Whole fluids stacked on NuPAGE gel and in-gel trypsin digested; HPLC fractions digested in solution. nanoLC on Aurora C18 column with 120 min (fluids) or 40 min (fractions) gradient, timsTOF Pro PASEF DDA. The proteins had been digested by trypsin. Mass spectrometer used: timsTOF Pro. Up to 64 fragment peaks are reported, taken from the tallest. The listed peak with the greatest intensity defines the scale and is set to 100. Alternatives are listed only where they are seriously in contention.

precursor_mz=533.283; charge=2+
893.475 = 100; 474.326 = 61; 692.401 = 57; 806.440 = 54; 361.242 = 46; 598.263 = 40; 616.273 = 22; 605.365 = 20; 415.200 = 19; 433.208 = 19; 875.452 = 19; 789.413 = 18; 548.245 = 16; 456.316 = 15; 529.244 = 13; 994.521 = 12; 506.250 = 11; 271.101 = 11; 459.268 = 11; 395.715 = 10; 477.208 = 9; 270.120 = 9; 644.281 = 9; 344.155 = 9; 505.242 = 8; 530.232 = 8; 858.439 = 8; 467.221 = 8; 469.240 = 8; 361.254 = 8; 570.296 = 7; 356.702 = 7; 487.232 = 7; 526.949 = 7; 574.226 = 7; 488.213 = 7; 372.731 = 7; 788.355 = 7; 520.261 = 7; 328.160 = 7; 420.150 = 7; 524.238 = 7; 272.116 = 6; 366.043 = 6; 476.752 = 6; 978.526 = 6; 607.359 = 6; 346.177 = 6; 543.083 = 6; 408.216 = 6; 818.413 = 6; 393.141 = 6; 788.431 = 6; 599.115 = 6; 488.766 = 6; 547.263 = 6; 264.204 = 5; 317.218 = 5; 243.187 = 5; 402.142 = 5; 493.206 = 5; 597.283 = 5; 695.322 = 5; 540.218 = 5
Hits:
* ATSNSMLTLK (99%)
Intensity explained: 52%
Cleavages seen: 7 of 9
Order taken from the database: T8-K10
Fragment matches:
893.475 = 100 (y8); 474.326 = 61 (y4); 692.401 = 57 (y6); 806.440 = 54 (y7); 361.242 = 46 (y3); 598.263 = 40 (?); 616.273 = 22 (?); 605.365 = 20 (y5); 415.200 = 19 (?); 433.208 = 19 (int. SMLT); 875.452 = 19 (y8-H2O); 789.413 = 18 (y7-NH3); 548.245 = 16 (?); 456.316 = 15 (y4-H2O); 529.244 = 13 (?); 994.521 = 12 (y9); 506.250 = 11 (?); 271.101 = 11 (?); 459.268 = 11 (?); 395.715 = 10 (?); 477.208 = 9 (?); 270.120 = 9 (?); 644.281 = 9 (?); 344.155 = 9 (?); 505.242 = 8 (?); 530.232 = 8 (?); 858.439 = 8 (?); 467.221 = 8 (?); 469.240 = 8 (?); 361.254 = 8 (?); 570.296 = 7 (?); 356.702 = 7 (?); 487.232 = 7 (?); 526.949 = 7 (?); 574.226 = 7 (b6-H2O); 488.213 = 7 (?); 372.731 = 7 (?); 788.355 = 7 (b8-H2O); 520.261 = 7 (?); 328.160 = 7 (?); 420.150 = 7 (int. SNSM); 524.238 = 7 (?); 272.116 = 6 (?); 366.043 = 6 (?); 476.752 = 6 (?); 978.526 = 6 (?); 607.359 = 6 (?); 346.177 = 6 (int. MLT); 543.083 = 6 (?); 408.216 = 6 (?); 818.413 = 6 (?); 393.141 = 6 (?); 788.431 = 6 (y7-H2O); 599.115 = 6 (?); 488.766 = 6 (?); 547.263 = 6 (?); 264.204 = 5 (?); 317.218 = 5 (?); 243.187 = 5 (?); 402.142 = 5 (?); 493.206 = 5 (?); 597.283 = 5 (?); 695.322 = 5 (?); 540.218 = 5 (?)